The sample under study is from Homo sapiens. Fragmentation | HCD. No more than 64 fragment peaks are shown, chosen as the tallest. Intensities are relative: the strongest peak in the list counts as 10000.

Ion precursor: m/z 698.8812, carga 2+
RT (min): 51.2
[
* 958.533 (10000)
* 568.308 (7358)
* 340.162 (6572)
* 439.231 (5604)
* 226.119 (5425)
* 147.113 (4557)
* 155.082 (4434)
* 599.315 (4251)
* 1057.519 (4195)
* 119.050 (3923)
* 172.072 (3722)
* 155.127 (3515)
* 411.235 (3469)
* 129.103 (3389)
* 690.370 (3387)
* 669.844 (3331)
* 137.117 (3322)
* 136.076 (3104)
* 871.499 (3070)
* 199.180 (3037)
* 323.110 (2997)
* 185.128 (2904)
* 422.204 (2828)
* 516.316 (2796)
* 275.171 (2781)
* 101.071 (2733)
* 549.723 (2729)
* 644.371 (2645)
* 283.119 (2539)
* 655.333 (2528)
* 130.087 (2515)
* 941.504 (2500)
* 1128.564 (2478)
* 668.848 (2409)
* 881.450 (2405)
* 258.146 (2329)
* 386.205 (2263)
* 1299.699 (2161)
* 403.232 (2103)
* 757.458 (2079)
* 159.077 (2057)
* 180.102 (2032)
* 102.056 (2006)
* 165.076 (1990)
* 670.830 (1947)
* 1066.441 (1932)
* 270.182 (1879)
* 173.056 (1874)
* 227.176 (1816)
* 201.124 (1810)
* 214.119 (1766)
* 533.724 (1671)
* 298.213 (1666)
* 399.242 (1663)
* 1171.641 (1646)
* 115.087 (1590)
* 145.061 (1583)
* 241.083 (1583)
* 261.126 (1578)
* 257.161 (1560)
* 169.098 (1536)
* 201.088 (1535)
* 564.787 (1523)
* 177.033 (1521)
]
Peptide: PGANVSNIQLQQK
Chance of being right: 0.99
PTMs: none
Molecular formula: C59H101N19O20
Calculated mass: 1395.7470 Da
Precursor error: +0.6 ppm
Bond coverage: 12 of 12
From protein: Coiled-coil domain-containing protein 91 (CCDC91, Q7Z6B0)
Location: 125-137
Protein's organism: Homo sapiens
Fragment matches:
  958.533 y8
  340.162 b4
  439.231 b5
  226.119 b3
  147.113 y1
  155.082 b2
  411.235 a5
  129.103 y1-H2O
  690.370 parent-NH3(2+)
  871.499 y7
  422.204 b5-NH3
  516.316 y4
  275.171 y2
  101.071 immonium Q
  644.371 y5
  130.087 y1-NH3
  941.504 y8-NH3
  881.450 b9
  258.146 y2-NH3
  386.205 y3-NH3
  1299.699 y12
  403.232 y3
  757.458 y6
  214.119 int. NV
  1171.641 y10
  257.161 y2-H2O